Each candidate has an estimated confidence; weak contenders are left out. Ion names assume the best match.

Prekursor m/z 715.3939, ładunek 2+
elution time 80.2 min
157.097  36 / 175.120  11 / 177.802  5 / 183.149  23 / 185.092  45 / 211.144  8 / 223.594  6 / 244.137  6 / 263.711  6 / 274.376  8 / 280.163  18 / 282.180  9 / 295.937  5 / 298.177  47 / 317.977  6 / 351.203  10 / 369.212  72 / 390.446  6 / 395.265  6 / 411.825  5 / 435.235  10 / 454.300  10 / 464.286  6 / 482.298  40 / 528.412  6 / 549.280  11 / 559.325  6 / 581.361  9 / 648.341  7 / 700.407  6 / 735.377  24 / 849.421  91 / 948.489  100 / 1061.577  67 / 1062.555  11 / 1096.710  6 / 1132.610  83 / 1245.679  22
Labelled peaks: 175.120 is y1, 435.235 is y3, 549.280 is y4, 648.341 is y5, 735.377 is y6, 849.421 is y7, 948.489 is y8, 1061.577 is y9, 1132.610 is y10, 1245.679 is y11, 185.092 is b2, 298.177 is b3, 369.212 is b4, 482.298 is b5, 581.361 is b6, 280.163 is b3-H2O, 351.203 is b4-H2O, 464.286 is b5-H2O, 157.097 is a2, 454.300 is a5, 183.149 is int(PI-CO), 211.144 is int(PI), 282.180 is int(PIA), 395.265 is int(PIAL)
Proposed sequence: SPIALVNSVNPYR
Reliability: 99%
Other candidates: none
Modifications: none
Elemental formula: C64H104N18O19
Explained intensity: 90%
Cleavages seen: 10 of 12
Organism: Bacillus subtilis

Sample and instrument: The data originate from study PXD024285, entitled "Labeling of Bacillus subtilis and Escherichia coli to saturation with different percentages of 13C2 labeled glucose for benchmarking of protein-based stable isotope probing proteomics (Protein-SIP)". Species in the dataset: Escherichia coli and Bacillus subtilis subsp. subtilis 6051-HGW. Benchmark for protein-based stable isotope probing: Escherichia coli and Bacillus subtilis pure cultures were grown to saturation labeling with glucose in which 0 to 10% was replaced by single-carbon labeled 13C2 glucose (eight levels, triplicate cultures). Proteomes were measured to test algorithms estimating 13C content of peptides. The sample: strain: ATCC 6051; material: cells; medium: Bacillus minimal medium with glucose; treatment: glucose-2-13C labeling; dose: 0% 13C2 glucose (natural abundance). Enzyme used for proteolysis: trypsin. The spectra come from Q Exactive Plus, and fragmentation was by HCD.